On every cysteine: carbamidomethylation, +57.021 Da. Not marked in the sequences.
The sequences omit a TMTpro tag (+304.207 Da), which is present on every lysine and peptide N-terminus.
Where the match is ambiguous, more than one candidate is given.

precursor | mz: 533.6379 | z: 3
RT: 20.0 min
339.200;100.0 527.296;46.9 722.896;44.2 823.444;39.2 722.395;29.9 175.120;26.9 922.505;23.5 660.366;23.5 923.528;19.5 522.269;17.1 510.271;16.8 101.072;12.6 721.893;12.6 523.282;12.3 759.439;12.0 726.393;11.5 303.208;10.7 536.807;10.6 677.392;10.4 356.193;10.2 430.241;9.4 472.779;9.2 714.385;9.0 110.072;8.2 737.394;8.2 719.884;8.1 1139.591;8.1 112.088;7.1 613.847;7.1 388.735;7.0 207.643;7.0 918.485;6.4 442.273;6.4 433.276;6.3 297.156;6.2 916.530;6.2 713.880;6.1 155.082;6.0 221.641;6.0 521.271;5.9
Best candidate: RTDVPAQPGPTR (almost certain)
Modified residues: only the fixed ones | Elemental formula: C62[13C]7H116N20[15N]2O21 | Explained intensity: 62% | Backbone bonds with an ion: 8 of 11 | Protein match: Tripartite motif-containing protein 46 (Trim46, Q7TNM2) | Position in protein: 468-479 | Neutral mass: 1597.892 Da
Peak annotations:
339.200,b3^2
527.296,y5
823.444,y8
175.120,y1
922.505,y9
660.366,b3-17
510.271,y5-17
101.072,immonium Q
759.439,b4-17
726.393,y7
536.807,b7^2
677.392,b3
356.193,y3-17
430.241,y4
472.779,b6^2
112.088,immonium R-17
613.847,b9^2
388.735,b4^2
297.156,PAQ internal
155.082,PG internal

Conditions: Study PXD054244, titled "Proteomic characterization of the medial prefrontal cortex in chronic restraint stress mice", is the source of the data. Taxonomy: Mus musculus. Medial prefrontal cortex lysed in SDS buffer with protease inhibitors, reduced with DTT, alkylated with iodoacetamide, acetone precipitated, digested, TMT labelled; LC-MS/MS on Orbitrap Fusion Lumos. Recorded for this sample: material: medial prefrontal cortex. The proteins were cleaved with trypsin. Data acquired on Orbitrap Fusion Lumos.